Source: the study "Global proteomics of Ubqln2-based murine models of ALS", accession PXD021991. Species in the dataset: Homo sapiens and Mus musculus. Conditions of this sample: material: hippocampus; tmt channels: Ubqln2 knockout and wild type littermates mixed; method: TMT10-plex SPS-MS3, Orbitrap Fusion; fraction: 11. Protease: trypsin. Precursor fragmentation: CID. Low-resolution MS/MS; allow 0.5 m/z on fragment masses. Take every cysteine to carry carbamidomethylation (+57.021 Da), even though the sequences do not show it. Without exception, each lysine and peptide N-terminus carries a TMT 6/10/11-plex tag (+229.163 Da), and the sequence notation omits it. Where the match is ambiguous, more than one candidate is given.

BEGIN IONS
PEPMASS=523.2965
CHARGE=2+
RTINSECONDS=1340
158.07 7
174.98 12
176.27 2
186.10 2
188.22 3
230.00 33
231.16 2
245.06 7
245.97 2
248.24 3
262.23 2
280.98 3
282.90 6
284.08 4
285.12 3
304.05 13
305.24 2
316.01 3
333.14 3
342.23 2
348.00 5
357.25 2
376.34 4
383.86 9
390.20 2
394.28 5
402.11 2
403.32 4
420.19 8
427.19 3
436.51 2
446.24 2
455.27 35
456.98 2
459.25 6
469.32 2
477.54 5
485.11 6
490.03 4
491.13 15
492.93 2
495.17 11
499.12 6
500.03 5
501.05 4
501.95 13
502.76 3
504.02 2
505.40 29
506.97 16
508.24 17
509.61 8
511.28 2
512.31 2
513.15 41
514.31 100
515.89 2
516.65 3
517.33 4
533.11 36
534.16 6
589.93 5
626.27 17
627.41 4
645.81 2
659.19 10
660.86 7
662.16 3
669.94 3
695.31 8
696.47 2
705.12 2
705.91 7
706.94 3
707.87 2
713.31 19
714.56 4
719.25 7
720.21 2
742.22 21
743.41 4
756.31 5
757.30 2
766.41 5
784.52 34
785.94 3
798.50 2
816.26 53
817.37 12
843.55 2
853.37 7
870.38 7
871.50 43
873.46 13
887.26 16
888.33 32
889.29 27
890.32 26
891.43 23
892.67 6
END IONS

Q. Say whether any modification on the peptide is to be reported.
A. None to report.

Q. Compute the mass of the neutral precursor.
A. First m/z − 1.00728, then × 2: 1044.578 Da.

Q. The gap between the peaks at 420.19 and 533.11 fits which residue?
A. A difference of 112.92 is observed; it matches leucine or isoleucine (L/I), residue mass 113.08.

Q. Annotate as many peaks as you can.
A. 174.98 is y(1)+ +R, 333.14 is y(3)+ +AS, 420.19 is y(4)+ +S, 533.11 is y(5)+ +L, 662.16 is y(6)+ +E, 719.25 is y(7)+ +G, 513.15 is b(3)+ +PGE, 626.27 is b(4)+ +L, 713.31 is b(5)+ +S, 784.52 is b(6)+ +A, 871.50 is b(7)+ +S, 245.06 is y(2)-NH3+, 402.11 is y(4)-H2O+, 495.17 is b(3)-H2O+, 695.31 is b(5)-H2O+, 766.41 is b(6)-H2O+, 853.37 is b(7)-H2O+, 485.11 is a(3)+, 514.31 is precursor-H2O++, 534.16 is y(5)+ isotope, 627.41 is b(4)+ isotope, 696.47 is b(5)-H2O+ isotope, 720.21 is y(7)+ isotope

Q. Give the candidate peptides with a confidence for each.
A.
1. PGELSASR	high, 99%

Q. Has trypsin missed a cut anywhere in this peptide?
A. None were missed.